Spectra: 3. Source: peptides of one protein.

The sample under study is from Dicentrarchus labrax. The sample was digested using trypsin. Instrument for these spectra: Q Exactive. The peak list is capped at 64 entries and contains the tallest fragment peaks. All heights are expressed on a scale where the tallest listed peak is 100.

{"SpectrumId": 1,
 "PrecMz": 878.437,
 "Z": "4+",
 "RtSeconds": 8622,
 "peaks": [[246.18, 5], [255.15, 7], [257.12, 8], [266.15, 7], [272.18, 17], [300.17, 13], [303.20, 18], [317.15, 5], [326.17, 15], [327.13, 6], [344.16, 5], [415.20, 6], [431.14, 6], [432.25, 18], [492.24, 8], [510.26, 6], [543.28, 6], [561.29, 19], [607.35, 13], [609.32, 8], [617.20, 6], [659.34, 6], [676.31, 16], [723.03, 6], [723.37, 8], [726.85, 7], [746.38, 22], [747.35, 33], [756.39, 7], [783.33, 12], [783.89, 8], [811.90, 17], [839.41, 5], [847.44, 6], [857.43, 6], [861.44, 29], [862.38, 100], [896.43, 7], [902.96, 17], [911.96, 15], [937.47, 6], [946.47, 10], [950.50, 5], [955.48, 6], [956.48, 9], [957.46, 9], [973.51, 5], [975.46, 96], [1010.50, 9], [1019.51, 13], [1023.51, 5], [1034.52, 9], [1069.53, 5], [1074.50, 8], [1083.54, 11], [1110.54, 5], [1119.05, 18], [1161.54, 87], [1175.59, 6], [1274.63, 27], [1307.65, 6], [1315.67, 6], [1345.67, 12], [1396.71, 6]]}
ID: VPEPSVFSC[+57.0215]ALQHLGVTSQQALWLDADEEGVK (high, 99%)
Peak labels:
862.38 y(8)
975.46 y(9)
1161.54 y(10)
747.35 y(7)
861.44 b(16) 2+
1274.63 y(11)
561.29 y(5)
432.25 y(4)
303.20 y(3)
1119.05 b(21) 2+
272.18 int LW-CO
902.96 b(17)-H2O 2+
811.90 b(15) 2+
676.31 y(6)
911.96 b(17) 2+
326.17 b(3)
300.17 int LW
1019.51 b(19) 2+
1345.67 y(12)
1083.54 b(20) 2+
946.47 b(18)-H2O 2+
1010.50 b(19)-H2O 2+
492.24 b(5)-H2O
609.32 b(6)
257.12 int QQ
1074.50 b(10)
726.85 b(13) 2+
756.39 b(7)
415.20 int WLD
510.26 b(5)
955.48 b(18) 2+
543.28 y(5)-H2O
431.14 int DADE
1175.59 b(22) 2+
317.15 int TSQ
344.16 int SQQ
246.18 y(2)
1110.54 b(21)-NH3 2+

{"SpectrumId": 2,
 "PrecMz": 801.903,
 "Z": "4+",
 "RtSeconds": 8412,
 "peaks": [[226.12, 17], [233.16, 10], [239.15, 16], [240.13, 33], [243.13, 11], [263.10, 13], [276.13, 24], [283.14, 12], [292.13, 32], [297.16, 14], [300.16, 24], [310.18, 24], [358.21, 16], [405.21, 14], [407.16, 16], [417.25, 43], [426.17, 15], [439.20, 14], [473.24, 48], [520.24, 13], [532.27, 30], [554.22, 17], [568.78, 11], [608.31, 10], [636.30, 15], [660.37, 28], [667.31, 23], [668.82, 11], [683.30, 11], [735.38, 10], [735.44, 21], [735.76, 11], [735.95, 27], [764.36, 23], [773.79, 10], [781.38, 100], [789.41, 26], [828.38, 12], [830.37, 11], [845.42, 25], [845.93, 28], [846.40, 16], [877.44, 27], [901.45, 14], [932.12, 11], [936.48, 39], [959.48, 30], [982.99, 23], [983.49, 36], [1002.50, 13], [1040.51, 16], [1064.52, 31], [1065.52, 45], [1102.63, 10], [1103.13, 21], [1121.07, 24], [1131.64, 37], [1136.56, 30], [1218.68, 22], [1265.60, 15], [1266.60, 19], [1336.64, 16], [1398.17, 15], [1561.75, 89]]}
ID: SIPIFDYQLYFQKPGAAEAEFEKDLER (high, 99%)
Peak labels:
781.38 y(14) 2+
1561.75 y(14)
473.24 int PIFD
1065.52 y(8)
417.25 y(3)
936.48 y(7)
983.49 y(17) 2+ isotope
292.13 int YQ
1064.52 y(18) 2+
1136.56 y(9)
532.27 y(4)
845.93 y(15) 2+ isotope
660.37 y(5)
789.41 y(6)
845.42 y(15) 2+
1121.07 y(19) 2+
276.13 int FQ
982.99 y(17) 2+
764.36 int PIFDYQ
1266.60 y(10) isotope
226.12 int PGA
554.22 int FDYQ
407.16 int DYQ
358.21 int PIF
1336.64 y(11)
1265.60 y(10)
426.17 int FDY
636.30 int PIFDY
439.20 int YFQ
297.16 int PGAA
405.21 int YQL
263.10 int FD
520.24 int DYQL
243.13 int LE
932.12 y(23) 3+
668.82 y(11) 2+
568.78 y(9) 2+

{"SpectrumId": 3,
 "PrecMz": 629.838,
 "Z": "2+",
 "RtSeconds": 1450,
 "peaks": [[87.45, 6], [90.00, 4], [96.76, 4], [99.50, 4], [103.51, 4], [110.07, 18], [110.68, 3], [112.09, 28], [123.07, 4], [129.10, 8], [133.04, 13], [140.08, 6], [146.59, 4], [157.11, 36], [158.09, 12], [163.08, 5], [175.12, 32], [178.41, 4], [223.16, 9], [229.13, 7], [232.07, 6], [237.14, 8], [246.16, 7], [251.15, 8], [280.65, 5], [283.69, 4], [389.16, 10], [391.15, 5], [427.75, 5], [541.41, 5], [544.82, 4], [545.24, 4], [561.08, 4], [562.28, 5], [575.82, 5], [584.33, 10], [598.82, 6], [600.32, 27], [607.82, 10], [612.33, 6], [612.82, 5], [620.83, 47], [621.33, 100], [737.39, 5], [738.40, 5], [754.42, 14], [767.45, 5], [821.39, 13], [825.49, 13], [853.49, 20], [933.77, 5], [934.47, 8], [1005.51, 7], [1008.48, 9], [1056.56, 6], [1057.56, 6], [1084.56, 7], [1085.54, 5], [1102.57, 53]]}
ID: RPAISTAGVC[+57.0215]AR (high, 99%)
Peak labels:
621.33 precursor-NH3 2+
1102.57 y(11)
620.83 precursor-H2O 2+
157.11 y(1)-H2O
175.12 y(1)
112.09 R-NH3 immonium
853.49 b(9)
754.42 b(8)
825.49 a(9)
821.39 y(8)
133.04 C(cam) immonium
158.09 y(1)-NH3
389.16 y(3)-NH3
237.14 b(2)-NH3
934.47 y(9)
1005.51 y(10)
229.13 y(2)-NH3
246.16 y(2)
1084.56 b(11)
1057.56 a(11) isotope
232.07 int C[+57.0215]A
1056.56 a(11)
737.39 b(8)-NH3
562.28 y(5)
1085.54 y(11)-NH3
545.24 y(5)-NH3

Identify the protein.
AB hydrolase-1 domain-containing protein (ephx2, A0A8C4DTQ7).

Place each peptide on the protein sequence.
VPEPSVFSCALQHLGVTSQQALWLDADEEGVK (160-191), SIPIFDYQLYFQKPGAAEAEFEKDLER (376-402), RPAISTAGVCAR (417-428).

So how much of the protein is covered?
They cover 71 of 561 residues (13%).